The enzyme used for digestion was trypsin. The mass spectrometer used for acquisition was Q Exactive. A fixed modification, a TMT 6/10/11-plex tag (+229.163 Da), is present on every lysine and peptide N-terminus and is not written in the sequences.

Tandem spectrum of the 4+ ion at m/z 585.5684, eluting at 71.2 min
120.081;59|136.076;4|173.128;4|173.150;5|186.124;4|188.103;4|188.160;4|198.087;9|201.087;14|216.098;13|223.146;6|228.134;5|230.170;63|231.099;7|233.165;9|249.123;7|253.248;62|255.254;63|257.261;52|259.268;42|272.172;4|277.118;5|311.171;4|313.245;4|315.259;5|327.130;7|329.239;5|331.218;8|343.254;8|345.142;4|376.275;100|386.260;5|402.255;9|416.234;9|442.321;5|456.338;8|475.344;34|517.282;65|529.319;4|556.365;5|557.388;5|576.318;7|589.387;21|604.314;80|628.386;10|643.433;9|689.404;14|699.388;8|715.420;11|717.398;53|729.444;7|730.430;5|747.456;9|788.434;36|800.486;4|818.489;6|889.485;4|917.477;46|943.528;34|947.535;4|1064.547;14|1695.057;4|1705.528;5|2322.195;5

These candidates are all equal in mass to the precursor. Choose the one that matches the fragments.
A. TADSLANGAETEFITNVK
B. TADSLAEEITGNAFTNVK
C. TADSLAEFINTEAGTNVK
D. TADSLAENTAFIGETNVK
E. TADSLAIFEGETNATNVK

Answer: C

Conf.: secure
Ion assignments: 120.081 = imm. F, 188.103 = internal NT-28, 198.087 = internal NT-18, 201.087 = internal AE, 216.098 = internal NT, 228.134 = internal IN, 230.170 = whole tag, 231.099 = internal TE, 249.123 = internal EF-28, 277.118 = internal EF, 327.130 = internal NTE-18, 331.218 = b1, 345.142 = internal NTE, 376.275 = y1, 402.255 = b2, 475.344 = y2, 517.282 = b3, 576.318 = a4, 589.387 = y3, 604.314 = b4, 689.404 = a5, 699.388 = b5-18, 717.398 = b5, 729.444 = y5-18, 730.430 = y5-17, 747.456 = y5, 788.434 = b6, 800.486 = y6-18, 818.489 = y6, 889.485 = a7, 917.477 = b7, 947.535 = y7, 1064.547 = b8